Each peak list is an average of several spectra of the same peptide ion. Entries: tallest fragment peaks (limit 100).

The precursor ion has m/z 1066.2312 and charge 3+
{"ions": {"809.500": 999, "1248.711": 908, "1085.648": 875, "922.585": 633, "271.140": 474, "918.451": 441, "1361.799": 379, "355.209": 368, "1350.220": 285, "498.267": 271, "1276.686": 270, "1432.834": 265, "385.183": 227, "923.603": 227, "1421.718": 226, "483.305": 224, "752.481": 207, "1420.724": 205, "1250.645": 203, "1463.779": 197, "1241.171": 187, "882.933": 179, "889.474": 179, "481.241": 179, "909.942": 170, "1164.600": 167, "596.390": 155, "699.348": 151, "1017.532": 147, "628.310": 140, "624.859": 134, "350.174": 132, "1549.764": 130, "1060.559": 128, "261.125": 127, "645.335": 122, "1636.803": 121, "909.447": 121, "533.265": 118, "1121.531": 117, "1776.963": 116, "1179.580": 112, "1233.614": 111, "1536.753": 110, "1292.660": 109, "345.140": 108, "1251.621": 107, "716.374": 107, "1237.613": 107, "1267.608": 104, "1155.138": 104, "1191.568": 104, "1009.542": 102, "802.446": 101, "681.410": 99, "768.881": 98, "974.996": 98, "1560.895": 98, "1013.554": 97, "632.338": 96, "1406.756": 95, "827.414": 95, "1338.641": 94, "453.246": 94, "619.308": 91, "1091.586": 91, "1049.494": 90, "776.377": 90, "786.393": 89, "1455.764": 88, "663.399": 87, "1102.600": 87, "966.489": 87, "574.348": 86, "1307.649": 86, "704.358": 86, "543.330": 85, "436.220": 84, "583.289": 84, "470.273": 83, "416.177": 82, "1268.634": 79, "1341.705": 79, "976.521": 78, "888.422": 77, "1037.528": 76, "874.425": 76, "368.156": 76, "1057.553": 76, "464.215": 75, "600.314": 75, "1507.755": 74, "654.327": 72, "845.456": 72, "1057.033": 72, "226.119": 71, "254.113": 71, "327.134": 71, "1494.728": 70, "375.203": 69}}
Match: NGVNLFAGDKYAGLSEQALYYIGGVIKHAK
Est. probability: 0.99
Modifications: none | Elemental formula: C147H226N38O42 | Calculated monoisotopic mass: 3195.6717 Da
What each peak is: 254.113 b3-NH3 | 271.140 b3 | 327.134 internal YY | 345.140 internal SEQ | 355.209 y3 | 368.156 b4-NH3 | 375.203 internal NLF | 385.183 b4 | 416.177 internal SEQA | 464.215 internal GDKY | 470.273 a5 | 481.241 b5-NH3 | 483.305 y4 | 498.267 b5 | 543.330 y10++ | 596.390 y5 | 624.859 y11++ | 628.310 b6-NH3 | 645.335 b6 | 654.327 b13++ | 699.348 b7-NH3 | 716.374 b7 | 752.481 y7 | 809.500 y8 | 874.425 b17-NH3++ | 882.933 b17++ | 888.422 b9 | 909.447 b18-H2O++ | 909.942 b18-NH3++ | 918.451 b18++ | 922.585 y9 | 923.603 y9 13C | 966.489 b19-NH3++ | 974.996 b19++ | 1060.559 precursor-NH3+++ | 1085.648 y10 | 1155.138 y21++ | 1179.580 b11 | 1241.171 y23++ | 1248.711 y11 | 1251.621 b24++ | 1276.686 y24++ | 1307.649 b13 | 1341.705 y25-NH3++ | 1350.220 y25++ | 1361.799 y12 | 1406.756 y26++ | 1420.724 b14 | 1421.718 b14 13C | 1432.834 y13 | 1463.779 y27++ | 1507.755 b15 | 1560.895 y14 | 1636.803 b16 | 1776.963 y16

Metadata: Source species: Escherichia coli. MS2 fragmentation method: HCD.